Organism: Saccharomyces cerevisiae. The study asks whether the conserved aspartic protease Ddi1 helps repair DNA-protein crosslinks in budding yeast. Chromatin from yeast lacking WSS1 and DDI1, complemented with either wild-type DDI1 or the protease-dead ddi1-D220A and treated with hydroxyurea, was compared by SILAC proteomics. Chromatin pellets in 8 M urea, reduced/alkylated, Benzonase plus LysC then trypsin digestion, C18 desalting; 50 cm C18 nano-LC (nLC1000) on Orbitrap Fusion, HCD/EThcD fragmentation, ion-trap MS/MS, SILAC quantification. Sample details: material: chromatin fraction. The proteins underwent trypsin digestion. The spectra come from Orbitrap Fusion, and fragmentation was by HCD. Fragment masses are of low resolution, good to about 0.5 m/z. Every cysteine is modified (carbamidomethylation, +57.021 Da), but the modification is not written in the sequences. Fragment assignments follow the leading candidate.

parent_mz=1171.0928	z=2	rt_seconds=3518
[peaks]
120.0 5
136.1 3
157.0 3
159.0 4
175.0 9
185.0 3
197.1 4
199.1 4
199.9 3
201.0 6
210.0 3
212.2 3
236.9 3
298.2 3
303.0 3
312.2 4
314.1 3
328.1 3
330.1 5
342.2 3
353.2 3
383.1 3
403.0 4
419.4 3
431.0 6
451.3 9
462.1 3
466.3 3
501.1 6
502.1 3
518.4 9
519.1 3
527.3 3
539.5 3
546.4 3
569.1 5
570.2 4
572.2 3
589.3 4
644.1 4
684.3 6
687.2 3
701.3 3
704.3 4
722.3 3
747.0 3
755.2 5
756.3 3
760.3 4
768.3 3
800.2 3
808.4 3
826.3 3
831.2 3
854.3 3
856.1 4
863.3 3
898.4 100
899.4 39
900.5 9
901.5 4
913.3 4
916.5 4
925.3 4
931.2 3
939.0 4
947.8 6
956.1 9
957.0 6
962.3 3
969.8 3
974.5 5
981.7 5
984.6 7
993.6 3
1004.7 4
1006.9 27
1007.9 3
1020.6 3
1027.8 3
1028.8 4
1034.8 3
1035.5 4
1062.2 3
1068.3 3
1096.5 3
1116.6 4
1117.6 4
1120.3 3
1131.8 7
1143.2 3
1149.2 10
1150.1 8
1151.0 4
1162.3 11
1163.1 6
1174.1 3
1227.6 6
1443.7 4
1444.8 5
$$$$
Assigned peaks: 175.0 y1 +R; 518.4 y4 +PVF; 589.3 y5 +A; 916.5 y8 +NVN; 1116.6 y10 +IS; 1443.7 y13 +PTE; 956.1 y17^2+; 1006.9 y18^2+ +T; 201.0 b2 +[+42.0106]-AS; 330.1 b3 +E; 431.0 b4 +T; 684.3 b6 +PR; 898.4 b8 +VD; 1096.5 b10 +PT; 1227.6 y11-H2O; 312.2 b3-H2O; 1162.3 precursor-H2O^2+; 120.0 Imm-F; 899.4 b8 iso1
Likeliest peptide: [+42.0106]-ASETPRVDPTEISNVNAPVFR, probability 99%
Theoretical neutral mass: 2340.1710 Da
Mass error: +0.0 ppm
Matched intensity: 46%
Protein: Replication factor A protein 3 (RFA3, P26755)
Measured neutral mass: 2340.171 Da
Residues the ladder does not order: A1-S2, P5-R6, V7-D8, P9-T10, I12-S13, N14-N16, P18-F20